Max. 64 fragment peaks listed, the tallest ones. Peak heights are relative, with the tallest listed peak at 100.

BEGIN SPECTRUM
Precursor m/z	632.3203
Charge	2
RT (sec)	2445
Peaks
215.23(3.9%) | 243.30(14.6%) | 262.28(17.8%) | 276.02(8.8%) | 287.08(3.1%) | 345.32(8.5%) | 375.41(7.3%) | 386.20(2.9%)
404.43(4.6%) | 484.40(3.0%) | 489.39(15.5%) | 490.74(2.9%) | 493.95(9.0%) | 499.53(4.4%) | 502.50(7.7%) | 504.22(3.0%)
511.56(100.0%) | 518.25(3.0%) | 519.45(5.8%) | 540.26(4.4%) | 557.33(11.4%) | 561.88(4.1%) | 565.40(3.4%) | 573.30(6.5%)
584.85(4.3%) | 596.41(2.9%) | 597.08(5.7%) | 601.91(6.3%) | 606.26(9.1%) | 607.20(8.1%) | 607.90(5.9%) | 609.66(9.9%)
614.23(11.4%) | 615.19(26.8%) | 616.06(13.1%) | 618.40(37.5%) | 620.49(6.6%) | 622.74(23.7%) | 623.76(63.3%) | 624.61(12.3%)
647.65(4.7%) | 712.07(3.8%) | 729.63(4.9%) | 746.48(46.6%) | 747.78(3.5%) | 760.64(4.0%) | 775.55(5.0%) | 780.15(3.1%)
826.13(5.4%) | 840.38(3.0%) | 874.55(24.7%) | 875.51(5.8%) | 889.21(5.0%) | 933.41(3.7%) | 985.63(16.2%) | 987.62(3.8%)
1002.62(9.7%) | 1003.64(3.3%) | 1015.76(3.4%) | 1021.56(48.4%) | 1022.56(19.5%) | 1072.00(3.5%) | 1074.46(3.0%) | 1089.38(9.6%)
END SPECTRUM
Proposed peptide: LEFQQENLSR, 0.99
Modifications: none; Elemental formula: C54H86N16O19; Calculated mass: 1262.6255 Da; Cleavages seen: 7 of 9; Protein match: Chromosome partition protein Smc (smc, A0A1M5TAB2); Residues: 826-835; Taxon: Butyrivibrio fibrisolvens; Neutral mass: 1262.626 Da; Stretches of unproven order: L1-E2, S9-R10
Annotation: 262.28 is y2, 375.41 is y3, 489.39 is y4, 618.40 is y5, 746.48 is y6, 874.55 is y7, 1021.56 is y8, 511.56 is y8^2, 243.30 is b2, 518.25 is b4, 775.55 is b6, 1002.62 is b8, 985.63 is b8-NH3, 215.23 is a2, 623.76 is p-H2O^2, 875.51 is y7 13C, 1022.56 is y8 13C

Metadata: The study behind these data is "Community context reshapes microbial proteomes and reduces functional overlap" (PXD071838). The digestion used trypsin. How were the ions fragmented? By CID. Expect fragment mass errors of up to 0.5 m/z.